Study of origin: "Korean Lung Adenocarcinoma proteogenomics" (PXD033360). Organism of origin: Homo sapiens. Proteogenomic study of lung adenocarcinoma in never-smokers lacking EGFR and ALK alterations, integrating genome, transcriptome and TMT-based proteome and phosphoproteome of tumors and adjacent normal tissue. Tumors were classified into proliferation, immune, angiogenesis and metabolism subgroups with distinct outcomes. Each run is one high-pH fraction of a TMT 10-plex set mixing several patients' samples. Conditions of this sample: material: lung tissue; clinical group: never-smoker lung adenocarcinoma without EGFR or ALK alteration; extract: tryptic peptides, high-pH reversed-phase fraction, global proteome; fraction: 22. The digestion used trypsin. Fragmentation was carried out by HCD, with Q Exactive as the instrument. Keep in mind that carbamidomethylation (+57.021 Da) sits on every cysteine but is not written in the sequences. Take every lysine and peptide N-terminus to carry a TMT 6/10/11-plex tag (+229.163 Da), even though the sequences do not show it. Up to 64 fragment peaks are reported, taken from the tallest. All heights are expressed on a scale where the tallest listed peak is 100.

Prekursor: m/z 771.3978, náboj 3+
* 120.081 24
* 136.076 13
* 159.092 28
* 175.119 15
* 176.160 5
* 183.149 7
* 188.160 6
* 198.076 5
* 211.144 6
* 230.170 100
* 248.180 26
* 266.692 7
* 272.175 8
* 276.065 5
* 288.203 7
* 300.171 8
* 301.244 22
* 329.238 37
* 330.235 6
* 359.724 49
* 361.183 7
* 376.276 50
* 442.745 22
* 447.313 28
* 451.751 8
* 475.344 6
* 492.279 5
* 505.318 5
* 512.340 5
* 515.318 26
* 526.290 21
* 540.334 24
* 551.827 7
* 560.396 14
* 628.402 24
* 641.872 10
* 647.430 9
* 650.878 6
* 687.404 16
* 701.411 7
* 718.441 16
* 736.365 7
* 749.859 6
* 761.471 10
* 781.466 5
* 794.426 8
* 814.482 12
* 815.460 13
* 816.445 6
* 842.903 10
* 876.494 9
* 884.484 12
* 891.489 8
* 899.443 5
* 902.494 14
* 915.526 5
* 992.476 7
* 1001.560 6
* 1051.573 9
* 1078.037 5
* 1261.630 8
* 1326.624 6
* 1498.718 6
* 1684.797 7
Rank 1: VWLWTACDFADGERK
Confidence: very high, 99%
Other possibilities: nothing close
Intensity explained: 60% | Bond coverage: 10 of 14 | From protein: E3 SUMO-protein ligase RanBP2 (RANBP2, P49792) | Position in protein: 2401-2415 | Protein's organism: Homo sapiens | Measured neutral mass: 2311.172 Da
Annotation:
y1: 376.276
y2++: 266.692
y4: 718.441
y4++: 359.724
y7: 1051.573
y7++: 526.290
y9: 1326.624
y11: 1498.718
y11++: 749.859
y12: 1684.797
y12++: 842.903
y13++: 899.443
y14++: 992.476
b1: 329.238
b2: 515.318
b3: 628.402
b4: 814.482
b5: 915.526
b8: 1261.630
y4-NH3: 701.411
y5-H2O: 815.460
y5-NH3: 816.445
a1: 301.244
internal-WL-CO: 272.175
internal-CD: 276.065
internal-WL: 300.171
imm(F): 120.081
imm(W): 159.092
tag ion: 230.170